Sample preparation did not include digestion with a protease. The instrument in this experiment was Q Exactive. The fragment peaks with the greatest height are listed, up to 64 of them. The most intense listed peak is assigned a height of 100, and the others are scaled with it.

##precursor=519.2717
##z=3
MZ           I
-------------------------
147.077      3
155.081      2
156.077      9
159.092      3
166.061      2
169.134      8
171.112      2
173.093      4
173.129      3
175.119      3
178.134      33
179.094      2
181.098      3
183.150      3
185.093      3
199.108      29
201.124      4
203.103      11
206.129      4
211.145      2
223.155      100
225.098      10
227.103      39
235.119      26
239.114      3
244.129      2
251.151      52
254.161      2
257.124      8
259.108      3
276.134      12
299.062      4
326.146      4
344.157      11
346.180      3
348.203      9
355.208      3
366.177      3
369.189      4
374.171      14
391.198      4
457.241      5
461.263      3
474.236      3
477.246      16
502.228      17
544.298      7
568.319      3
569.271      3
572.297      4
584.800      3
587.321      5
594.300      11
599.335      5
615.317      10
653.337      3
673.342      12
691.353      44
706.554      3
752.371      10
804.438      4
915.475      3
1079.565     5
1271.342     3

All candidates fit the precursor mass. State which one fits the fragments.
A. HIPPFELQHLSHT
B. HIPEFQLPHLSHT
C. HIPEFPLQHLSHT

Candidate B, HIPEFQLPHLSHT. Matched ions (b and y): 7 for A, 13 for B and 9 for C.

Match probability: 0.99
Explained peaks: y_2 at 257.124, y_3 at 344.157, y_4 at 457.241, y_5 at 594.300, y_6 at 691.353, y_6++ at 346.180, y_7 at 804.438, y_9 at 1079.565, y_11++ at 653.337, b_2 at 251.151, b_3 at 348.203, b_4 at 477.246, b_6 at 752.371, y_2-H2O at 239.114, y_3-H2O at 326.146, y_6-H2O at 673.342, y_8-NH3 at 915.475, a_2 at 223.155, internal LS-CO at 173.129, internal IP-CO at 183.150, internal PE-CO at 199.108, internal LS at 201.124, internal IP at 211.145, internal SH at 225.098, internal PE at 227.103, internal PH at 235.119, internal FQ at 276.134, internal PEF at 374.171, internal PEFQ at 502.228, internal PHLSH at 572.297, internal PEFQL at 615.317